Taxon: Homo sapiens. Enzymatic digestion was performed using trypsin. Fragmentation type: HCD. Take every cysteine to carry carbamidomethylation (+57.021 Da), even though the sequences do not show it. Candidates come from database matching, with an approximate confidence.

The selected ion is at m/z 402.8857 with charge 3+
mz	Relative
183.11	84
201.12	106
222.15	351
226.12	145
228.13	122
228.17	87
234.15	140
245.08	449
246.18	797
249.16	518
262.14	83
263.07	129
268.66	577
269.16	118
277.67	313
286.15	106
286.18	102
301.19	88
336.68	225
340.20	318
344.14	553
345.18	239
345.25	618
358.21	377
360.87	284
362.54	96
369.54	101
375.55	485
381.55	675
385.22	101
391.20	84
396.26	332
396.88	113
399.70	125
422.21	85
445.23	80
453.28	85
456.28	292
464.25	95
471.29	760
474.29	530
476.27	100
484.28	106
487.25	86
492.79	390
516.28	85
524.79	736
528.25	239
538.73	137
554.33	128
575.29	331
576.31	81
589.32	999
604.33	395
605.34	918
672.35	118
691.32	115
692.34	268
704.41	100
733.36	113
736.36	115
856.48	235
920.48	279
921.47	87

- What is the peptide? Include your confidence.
    GTKALM(+15.99)DEVVK - 0.99

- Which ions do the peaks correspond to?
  {"y2 +VK": 246.18, "y3 +V": 345.25, "y4 +E": 474.29, "y5 +D": 589.32, "y6 +M(+15.99)": 736.36, "y8 +AL": 920.48, "y9(2+) +K": 524.79, "b4": 358.21, "b5 +L": 471.29, "b7 +M(+15.99)D": 733.36, "y2-18": 228.17, "y4-18": 456.28, "y8-64": 856.48, "y9-64(2+)": 492.79, "y9-17(2+)": 516.28, "b3-18": 269.16, "b4-18": 340.20, "b5-18": 453.28, "b6-64": 554.33, "precursor-64(3+)": 381.55, "precursor-18(3+)": 396.88, "TKA internal": 301.19, "DEV internal": 344.14}

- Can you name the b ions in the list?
  b4, b5 and b7.

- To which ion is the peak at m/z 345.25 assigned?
  For m/z 345.25, the assignment is y3: the last 3 residues (VVK), charge 1+.

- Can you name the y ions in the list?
  y2, y3, y4, y5, y6, y8 and y9.

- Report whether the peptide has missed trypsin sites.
  Count: 1. Location: after K3.